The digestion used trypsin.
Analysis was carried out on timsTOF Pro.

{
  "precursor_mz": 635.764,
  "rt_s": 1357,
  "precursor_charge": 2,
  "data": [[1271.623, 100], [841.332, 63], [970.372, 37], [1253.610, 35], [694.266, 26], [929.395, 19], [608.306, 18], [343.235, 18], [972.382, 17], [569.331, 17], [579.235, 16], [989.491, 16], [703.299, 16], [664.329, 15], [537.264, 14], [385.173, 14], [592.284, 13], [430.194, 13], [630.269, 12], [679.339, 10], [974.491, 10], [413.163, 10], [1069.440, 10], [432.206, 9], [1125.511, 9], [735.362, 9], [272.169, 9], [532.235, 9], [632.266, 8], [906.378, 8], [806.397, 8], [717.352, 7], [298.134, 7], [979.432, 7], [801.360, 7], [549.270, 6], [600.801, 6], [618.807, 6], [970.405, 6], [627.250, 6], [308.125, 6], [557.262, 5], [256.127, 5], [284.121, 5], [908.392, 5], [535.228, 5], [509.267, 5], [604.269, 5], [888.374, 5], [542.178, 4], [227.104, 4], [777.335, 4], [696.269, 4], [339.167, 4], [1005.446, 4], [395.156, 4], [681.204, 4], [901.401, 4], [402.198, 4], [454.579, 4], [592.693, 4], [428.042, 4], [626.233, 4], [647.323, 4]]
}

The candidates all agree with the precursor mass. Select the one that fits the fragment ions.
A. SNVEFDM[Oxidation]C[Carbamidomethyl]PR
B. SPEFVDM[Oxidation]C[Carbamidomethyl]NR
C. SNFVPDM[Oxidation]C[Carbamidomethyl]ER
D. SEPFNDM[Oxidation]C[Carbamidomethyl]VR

The answer is A. Ion matches (b and y): 9 for A, 0 for B, 2 for C and 1 for D.

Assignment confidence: near certain
Peak annotations:
  272.169 y2
  284.121 b3-NH3
  402.198 a4
  413.163 b4-NH3
  430.194 b4
  432.206 y3
  535.228 y8^2
  579.235 y4
  627.250 p-NH3^2
  630.269 y5-CH4SO
  694.266 y5
  777.335 y6-CH4SO
  841.332 y6
  906.378 y7-CH4SO
  970.372 y7
  1005.446 y8-CH4SO
  1069.440 y8